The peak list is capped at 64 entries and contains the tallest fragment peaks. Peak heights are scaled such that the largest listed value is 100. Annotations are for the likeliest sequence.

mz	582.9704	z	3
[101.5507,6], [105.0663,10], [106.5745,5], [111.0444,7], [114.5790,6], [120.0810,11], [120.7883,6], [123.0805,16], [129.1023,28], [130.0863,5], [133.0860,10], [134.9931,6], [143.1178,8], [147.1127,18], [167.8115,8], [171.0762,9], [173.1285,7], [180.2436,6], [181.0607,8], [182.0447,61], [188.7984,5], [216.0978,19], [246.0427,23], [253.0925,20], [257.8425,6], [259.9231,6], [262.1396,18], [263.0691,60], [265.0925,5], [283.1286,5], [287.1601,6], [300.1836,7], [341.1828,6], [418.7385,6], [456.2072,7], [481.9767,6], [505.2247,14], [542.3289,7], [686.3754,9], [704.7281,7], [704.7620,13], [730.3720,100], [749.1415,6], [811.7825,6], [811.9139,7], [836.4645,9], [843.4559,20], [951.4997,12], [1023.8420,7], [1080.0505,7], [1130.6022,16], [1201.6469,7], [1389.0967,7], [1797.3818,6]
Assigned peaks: 147.1127: y(1)+ +K, 262.1396: y(2)+ +D, 505.2247: y(4)+ +DQ, 730.3720: y(6)+ +PK, 843.4559: y(7)+ +L, 1130.6022: y(10)+ +SSL, 1201.6469: y(11)+ +A, 686.3754: y(13)++ +GL, 263.0691: b(2)+ +DM(+15.99), 129.1023: y(1)-H2O+, 130.0863: y(1)-NH3+, 341.1828: int PKD
Best candidate: DM(+15.99)LGLASSLLPKDQDK
Probability correct: 0.99
PTMs: oxidation on M2 | Calculated mass: 1745.8870 Da | Precursor mass error: +1.4 ppm | Explained intensity: 43% | Backbone bonds with an ion: 9 of 15 | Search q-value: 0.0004 | From protein: CyanoQ (psbQ, P73048) | Residues: 85-100 | Taxon: Synechocystis sp. | Observed mass: 1745.889 Da

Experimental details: Organism of origin: Synechocystis sp. PCC 6803. The sample: strain: PCC 6803 wild type; material: cells; genotype: wild type carrying rhamnose-inducible FLAG-tagged protein plasmid; medium: CD medium, high-density cultivation; time: 24 h after rhamnose induction; extract: anti-FLAG co-immunoprecipitation eluate. Enzyme used for proteolysis: trypsin. The instrument in this experiment was Q Exactive HF. Processing: isotope clusters collapsed and converted to charge 1; other peaks left as measured.